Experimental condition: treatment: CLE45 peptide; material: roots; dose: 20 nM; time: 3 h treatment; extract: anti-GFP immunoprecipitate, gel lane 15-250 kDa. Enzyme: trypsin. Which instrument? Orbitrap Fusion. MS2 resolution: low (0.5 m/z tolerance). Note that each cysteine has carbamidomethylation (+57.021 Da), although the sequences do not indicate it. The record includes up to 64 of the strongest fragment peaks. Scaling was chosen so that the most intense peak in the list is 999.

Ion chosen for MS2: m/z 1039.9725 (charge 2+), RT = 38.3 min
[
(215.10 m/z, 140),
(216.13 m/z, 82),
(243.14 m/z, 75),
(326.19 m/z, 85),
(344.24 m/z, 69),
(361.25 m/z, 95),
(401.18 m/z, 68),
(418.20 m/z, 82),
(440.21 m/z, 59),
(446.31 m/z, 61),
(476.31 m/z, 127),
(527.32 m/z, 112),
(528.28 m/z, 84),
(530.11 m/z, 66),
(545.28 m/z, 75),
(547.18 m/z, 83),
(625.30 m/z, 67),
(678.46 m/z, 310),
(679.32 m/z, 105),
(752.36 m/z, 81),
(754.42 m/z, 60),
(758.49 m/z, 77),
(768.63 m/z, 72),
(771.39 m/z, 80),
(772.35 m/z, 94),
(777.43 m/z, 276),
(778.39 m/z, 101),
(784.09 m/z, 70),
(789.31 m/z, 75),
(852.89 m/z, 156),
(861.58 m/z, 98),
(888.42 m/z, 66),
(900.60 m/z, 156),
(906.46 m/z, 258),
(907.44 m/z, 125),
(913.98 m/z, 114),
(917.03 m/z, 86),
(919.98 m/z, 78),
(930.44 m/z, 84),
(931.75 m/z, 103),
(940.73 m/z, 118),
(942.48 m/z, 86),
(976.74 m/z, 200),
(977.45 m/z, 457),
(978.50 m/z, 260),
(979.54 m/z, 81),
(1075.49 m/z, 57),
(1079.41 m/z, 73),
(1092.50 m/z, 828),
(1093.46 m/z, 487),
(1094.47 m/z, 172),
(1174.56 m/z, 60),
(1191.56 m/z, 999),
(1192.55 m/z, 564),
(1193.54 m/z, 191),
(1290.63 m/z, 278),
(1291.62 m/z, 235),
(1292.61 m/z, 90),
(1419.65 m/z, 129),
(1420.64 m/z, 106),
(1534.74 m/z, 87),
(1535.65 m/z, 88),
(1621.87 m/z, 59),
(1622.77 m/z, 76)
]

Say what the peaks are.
[(1191.56, "y11"), (1092.50, "y10"), (1192.55, "y11 iso1"), (1093.46, "y10 iso1"), (977.45, "y9"), (678.46, "y6"), (1290.63, "y12"), (777.43, "y7"), (978.50, "y9 iso1"), (906.46, "y8"), (1291.62, "y12 iso1"), (215.10, "a2"), (1419.65, "y13"), (476.31, "y4"), (907.44, "y8 iso1"), (527.32, "b5-H2O"), (1420.64, "y13 iso1"), (679.32, "y6 iso1"), (778.39, "y7 iso1"), (361.25, "y3"), (772.35, "b7-NH3"), (1535.65, "y14 iso1"), (1534.74, "y14"), (326.19, "b3-H2O"), (771.39, "b7-H2O"), (243.14, "b2"), (545.28, "b5"), (789.31, "b7"), (1174.56, "y11-NH3"), (1621.87, "y15"), (440.21, "b4-H2O"), (1075.49, "y10-NH3")]

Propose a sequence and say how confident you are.
EITNSDEVVDAEVSDDVSR (prob. 99%)

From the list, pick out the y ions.
y3, y4, y6, y7, y8, y9, y10, y11, y12, y13, y14 and y15.

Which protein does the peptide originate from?
RAP domain-containing protein, chloroplastic (RAP, Q8VZE7), residues 453 to 471; it is shared, with other genes numbering 3.

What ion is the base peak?
The identity of the m/z 1191.56 peak is y11: the last 11 residues (VDAEVSDDVSR), charge 1+.